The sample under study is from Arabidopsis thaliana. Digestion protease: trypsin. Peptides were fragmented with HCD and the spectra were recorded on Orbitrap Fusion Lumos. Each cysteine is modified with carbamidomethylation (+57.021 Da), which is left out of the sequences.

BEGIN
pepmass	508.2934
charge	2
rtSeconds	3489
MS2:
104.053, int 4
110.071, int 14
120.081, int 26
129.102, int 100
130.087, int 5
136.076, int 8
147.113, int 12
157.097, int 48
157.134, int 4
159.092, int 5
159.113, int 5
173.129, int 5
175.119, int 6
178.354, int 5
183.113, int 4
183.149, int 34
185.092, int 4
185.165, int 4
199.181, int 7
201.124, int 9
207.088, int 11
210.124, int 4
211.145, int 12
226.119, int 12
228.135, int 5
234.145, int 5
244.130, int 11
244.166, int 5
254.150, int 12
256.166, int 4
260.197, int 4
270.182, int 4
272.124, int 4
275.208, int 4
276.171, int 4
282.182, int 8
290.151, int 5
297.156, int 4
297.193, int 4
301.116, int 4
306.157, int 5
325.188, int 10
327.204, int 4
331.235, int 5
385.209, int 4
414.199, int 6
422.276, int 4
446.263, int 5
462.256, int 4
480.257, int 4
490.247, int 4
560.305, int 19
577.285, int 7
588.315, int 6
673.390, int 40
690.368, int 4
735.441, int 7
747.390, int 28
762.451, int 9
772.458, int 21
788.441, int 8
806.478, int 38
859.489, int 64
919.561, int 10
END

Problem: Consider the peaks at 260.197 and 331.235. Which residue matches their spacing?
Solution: It works out to 71.038, which fits alanine (A) (residue mass 71.037).

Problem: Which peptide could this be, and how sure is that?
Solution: (carb)-ISVLNDALK [85%]

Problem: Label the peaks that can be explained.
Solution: 147.11: y1 | 260.20: y2 | 331.24: y3 | 446.26: y4 | 560.31: y5 | 673.39: y6 | 772.46: y7 | 859.49: y8 | 157.10: b1 | 244.13: b2 | 130.09: y1-NH3 | 226.12: b2-H2O | 325.19: b3-H2O | 129.10: a1 | 228.14: int LN | 301.12: int NDA | 327.20: int VLN | 414.20: int LNDA

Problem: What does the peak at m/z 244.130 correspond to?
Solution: The m/z 244.130 peak is b2, meaning the first 2 residues (IS), charge 1+.

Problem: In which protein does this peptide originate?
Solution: Small ribosomal subunit protein uS8z/uS8w (RPS15AA, P42798), residues 4 to 12.

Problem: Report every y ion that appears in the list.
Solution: y1, y2, y3, y4, y5, y6, y7 and y8.

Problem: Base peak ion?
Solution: What appears at m/z 129.102 is a1, namely the first residue (I), charge 1+, minus CO.